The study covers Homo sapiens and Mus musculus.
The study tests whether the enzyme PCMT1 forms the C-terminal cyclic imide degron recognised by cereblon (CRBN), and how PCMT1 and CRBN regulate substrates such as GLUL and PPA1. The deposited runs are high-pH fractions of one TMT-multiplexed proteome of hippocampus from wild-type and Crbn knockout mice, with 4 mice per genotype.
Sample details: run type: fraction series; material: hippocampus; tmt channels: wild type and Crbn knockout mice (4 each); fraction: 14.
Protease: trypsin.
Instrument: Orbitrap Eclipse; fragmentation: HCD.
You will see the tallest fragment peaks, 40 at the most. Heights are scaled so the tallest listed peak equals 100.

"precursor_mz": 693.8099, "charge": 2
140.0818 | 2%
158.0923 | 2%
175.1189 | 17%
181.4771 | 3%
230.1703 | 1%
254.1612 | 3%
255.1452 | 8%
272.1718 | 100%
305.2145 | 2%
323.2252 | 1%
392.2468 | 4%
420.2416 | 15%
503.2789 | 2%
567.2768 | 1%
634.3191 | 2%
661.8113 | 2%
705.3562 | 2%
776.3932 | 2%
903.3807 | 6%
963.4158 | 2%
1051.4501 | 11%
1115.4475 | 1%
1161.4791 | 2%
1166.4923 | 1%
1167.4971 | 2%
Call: (tmtpro)-N(deam)M(ox)MAAC(cam)DPR
Match confidence: fairly high, 95%
Lower-ranked matches: none found
Mods: a TMTpro tag on the N-terminus, deamidation on N1, oxidation on M2 and carbamidomethylation on C6
Share of listed intensity explained: 93%
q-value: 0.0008
Neutral mass: 1385.605 Da
Ion assignments:
272.1718  y2+
175.1189  y1+
420.2416  b1+
1051.4501  b7-CH4SO+
255.1452  y2-NH3+
903.3807  y8-CH4SO+
392.2468  a1+
254.1612  y2-H2O+
705.3562  b4-CH4SO+
776.3932  b5-CH4SO+
305.2145  tag ion
158.0923  y1-NH3+
634.3191  b3-CH4SO+
661.8113  precursor-CH4SO++
503.2789  b2-CH4SO+
567.2768  b2+
1115.4475  b7+